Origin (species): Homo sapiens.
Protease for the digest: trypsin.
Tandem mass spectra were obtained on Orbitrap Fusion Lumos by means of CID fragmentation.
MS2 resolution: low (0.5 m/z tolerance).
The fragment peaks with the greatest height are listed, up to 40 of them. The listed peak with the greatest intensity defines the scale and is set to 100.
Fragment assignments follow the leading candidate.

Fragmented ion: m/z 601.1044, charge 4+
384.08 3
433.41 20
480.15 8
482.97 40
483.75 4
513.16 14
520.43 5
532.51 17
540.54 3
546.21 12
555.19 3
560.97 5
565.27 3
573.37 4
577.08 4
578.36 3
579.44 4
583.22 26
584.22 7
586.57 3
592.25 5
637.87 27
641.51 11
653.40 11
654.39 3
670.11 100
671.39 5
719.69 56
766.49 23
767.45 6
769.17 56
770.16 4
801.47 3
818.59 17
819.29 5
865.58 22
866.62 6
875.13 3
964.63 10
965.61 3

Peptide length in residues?
Its length is 18 residues.

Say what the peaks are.
520.43 = y8 2+, 577.08 = y9 2+, 641.51 = y10 2+, 670.11 = y11 2+, 719.69 = y12 2+, 480.15 = y12 3+, 769.17 = y13 2+, 513.16 = y13 3+, 818.59 = y14 2+, 546.21 = y14 3+, 875.13 = y15 2+, 653.40 = b3, 766.49 = b4, 865.58 = b5, 433.41 = b5 2+, 964.63 = b6, 482.97 = b6 2+, 532.51 = b7 2+, 654.39 = b3 iso1, 767.45 = b4 iso1, 866.62 = b5 iso1, 965.61 = b6 iso1

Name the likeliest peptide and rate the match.
(tmt)-FYLLVVVGEIVTEEHLRR
Estimated confidence: confident